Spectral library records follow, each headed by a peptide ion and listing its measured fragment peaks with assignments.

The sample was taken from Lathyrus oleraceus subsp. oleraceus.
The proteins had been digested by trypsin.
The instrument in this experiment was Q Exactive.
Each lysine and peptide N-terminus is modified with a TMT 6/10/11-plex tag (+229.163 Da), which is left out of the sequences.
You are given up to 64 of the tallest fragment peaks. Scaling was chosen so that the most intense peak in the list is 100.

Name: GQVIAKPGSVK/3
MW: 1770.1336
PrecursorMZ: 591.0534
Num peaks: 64
110.071 4
120.081 2
158.092 2
165.102 2
173.149 4
175.119 4
186.153 3
188.123 2
188.160 2
198.632 2
199.844 2
208.505 2
223.629 2
229.167 2
230.170 46 tag ion
235.119 5
238.409 2
242.259 2
248.181 8
253.252 100
255.250 74
257.258 47
259.265 36
275.106 2
286.120 2
287.192 4 b1
296.033 2
302.675 2
304.218 3
324.164 2
337.829 2
343.292 2
350.928 2
376.276 13 y1
386.027 2
388.304 3
400.473 2
415.249 12 b2
424.249 5
429.303 3
455.836 3
474.751 3
486.325 6 a3
514.319 11 b3
514.356 6
529.358 4
534.020 3
537.169 3
559.852 12
567.771 3
599.408 3 a4
627.403 12 b4
636.392 6
651.163 4
666.899 3
698.440 7 b5
716.451 27 y5
809.017 8
900.580 9
1025.617 4
1152.534 4
1213.146 5
1616.023 17
1771.142 35 p
Estimated confidence: confident, 99%

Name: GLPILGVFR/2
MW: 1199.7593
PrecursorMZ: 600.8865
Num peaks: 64
110.072 5
116.071 5
120.081 47 F immonium
157.097 6
165.102 4
173.150 5
175.119 35 y1
183.149 18
186.153 6
190.098 8
211.144 15
223.167 5
230.170 53 tag ion
248.181 6
249.168 5
253.243 100
255.249 79
257.257 48
259.197 8 a1
259.263 32
273.213 5
276.134 7
284.124 5
287.192 37 b1
301.207 13
305.161 15 y2-NH3
315.177 15
315.259 6
322.187 5 y2
324.228 7 internal LPI
343.254 16
345.224 6
371.167 6
372.281 28 a2
374.259 6
376.276 26
381.249 11 internal PILG
400.276 43 b2
402.255 22
414.291 35
473.329 37
478.277 6 y4
480.319 5 internal PILGV
485.365 4
497.329 10 b3
513.360 60
556.328 8
570.381 23
582.417 11 a4
610.412 36 b4
626.444 31
657.423 8
685.372 20
723.498 11 b5
754.502 22
780.518 33 b6
801.498 30 y7
879.586 6 b7
914.580 6 y8
971.602 8
1028.625 9
1043.637 10
1045.646 44
1200.766 48 p
Estimated confidence: confident, 99%

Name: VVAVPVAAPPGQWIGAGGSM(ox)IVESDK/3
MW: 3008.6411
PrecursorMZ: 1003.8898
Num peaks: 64
155.081 2 internal PG
159.092 5 W immonium
169.097 2 internal AP
169.133 4 internal VP-CO
173.149 1
195.113 2 internal PP
197.128 3 internal VP
230.170 23 tag ion
252.134 5 internal PPG
253.248 21
255.253 20
257.260 13
259.269 9
268.165 5 internal AVP
272.176 2
283.140 10 internal PGQ
301.243 7 a1
329.238 17 b1
339.203 2 internal PVAA
343.208 2
352.197 8
376.275 30 y1
380.192 28 internal PPGQ
400.312 2 a2
428.307 21 b2
441.222 2
469.218 2 internal PGQW
471.350 4 a3
491.302 6 y2
498.338 2
499.344 70 b3
509.285 2
514.319 2
537.313 7
538.277 13
549.245 2
556.364 4
566.272 11 internal PPGQW
570.417 8 a4
578.334 16 y3
597.408 2
598.412 100 b4
613.386 4
651.361 7
679.356 5 internal PPGQWI
684.423 5
689.368 2 y4-H2O
695.464 12 b5
707.377 17 y4
736.375 2
779.420 3
794.534 18 b6
806.445 14 y5
865.570 21 b7
919.529 5 y6
936.608 25 b8
1089.600 4 y8-CH4SO
1146.622 4 y9-CH4SO
1203.643 7 y10-CH4SO
1274.684 3 y11-CH4SO
1331.702 15 y12-CH4SO
1395.702 2 y12
1444.785 3 y13-CH4SO
2010.054 6 y18-CH4SO
Estimated confidence: confident, 99%

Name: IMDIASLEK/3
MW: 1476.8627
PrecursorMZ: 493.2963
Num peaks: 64
116.071 1
120.081 3
156.113 1
158.092 2
169.133 7
173.128 15 internal SL-CO
173.149 3
175.119 11
183.113 2 internal SL-H2O
186.153 2
188.160 2
197.128 7
201.123 6 internal SL
229.118 1 internal DI
229.129 3
230.170 32 tag ion
253.249 30
255.253 29
257.260 24
259.268 17
271.176 3
288.204 3
303.223 4
309.228 2
310.212 2
315.259 7 a1
329.202 2
331.218 13
343.254 14 b1
351.312 2
376.275 28 y1
387.271 4
402.292 3
412.276 1
429.270 2
430.286 8
444.302 6
474.295 9 b2
482.309 1
484.324 15
487.308 11 y2-H2O
505.318 37 y2
513.323 3
517.338 4
529.317 1
531.334 5
573.375 2
588.316 3
589.321 100 b3
590.370 3
597.408 3
600.355 5
616.351 2
618.356 4
618.408 4 y3
674.411 3 a4
702.405 21 b4
705.433 10 y4
713.436 2
773.442 6 b5
832.483 1 a6
842.465 10 b6-H2O
846.475 4
860.475 3 b6
Estimated confidence: confident, 99%

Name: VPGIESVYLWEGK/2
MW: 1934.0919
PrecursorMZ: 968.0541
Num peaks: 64
110.071 2
115.087 2
120.081 11
136.076 6 Y immonium
155.081 8
173.149 3
175.157 2
186.153 3
188.160 5
226.119 4
227.102 2
229.167 4
230.170 100 tag ion
232.140 2
240.098 2
240.171 3
243.134 2
253.247 33
255.256 36
259.268 49
268.165 5 internal PGI
301.243 36 a1
317.176 2
329.238 28 b1
343.247 2
351.312 4
355.161 2
369.213 2
376.275 10 y1
397.208 9 internal PGIE
433.297 21 y2
436.255 2
447.312 2
466.230 3
483.313 3 b3
484.242 4 internal PGIES
544.329 2 y3-H2O
555.312 2
562.340 10 y3
565.297 4
568.404 2 a4
583.310 2 internal PGIESV
591.902 2
596.397 2 b4
725.439 3 b5
728.362 2
746.372 2
748.419 13 y4
812.474 3 b6
861.503 8 y5
883.547 2 a7
911.538 2 b7
1010.523 8
1024.567 9 y6
1053.570 5
1074.607 4 b8
1081.561 6
1210.666 3 y8
1306.682 4
1339.706 2 y9
1435.721 14
1606.864 5 y12
1694.562 2
1782.580 2
Estimated confidence: confident, 99%